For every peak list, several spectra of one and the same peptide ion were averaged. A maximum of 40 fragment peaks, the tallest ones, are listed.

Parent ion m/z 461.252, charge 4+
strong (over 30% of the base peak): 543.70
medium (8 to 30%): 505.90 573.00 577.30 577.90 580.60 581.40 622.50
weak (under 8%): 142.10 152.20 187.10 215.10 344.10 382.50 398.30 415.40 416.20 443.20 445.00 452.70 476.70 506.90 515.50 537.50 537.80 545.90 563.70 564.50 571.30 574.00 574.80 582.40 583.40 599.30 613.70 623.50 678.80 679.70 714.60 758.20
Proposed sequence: LTLSALVDGKNFNAGGHK (prob. 0.99)
Modifications: none; From protein: Non-selective voltage-gated ion channel VDAC3 (Vdac3, Q9R1Z0); Residues: 257-274; Stretches of unproven order: S4-L6, G9-A14, G15-K18
Matched peaks: y16+++ = 543.70 | y11++ = 573.00 | y15+++ = 505.90 | y17+++ = 577.30 | y12++ = 622.50 | b2 = 215.10 | y10++ = 515.50 | a2 = 187.10 | b6 = 599.30 | y4 = 398.30

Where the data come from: In terms of species, the sample is from Rattus norvegicus. Fragmentation technique: CID. Low-resolution MS/MS; allow 0.5 m/z on fragment masses.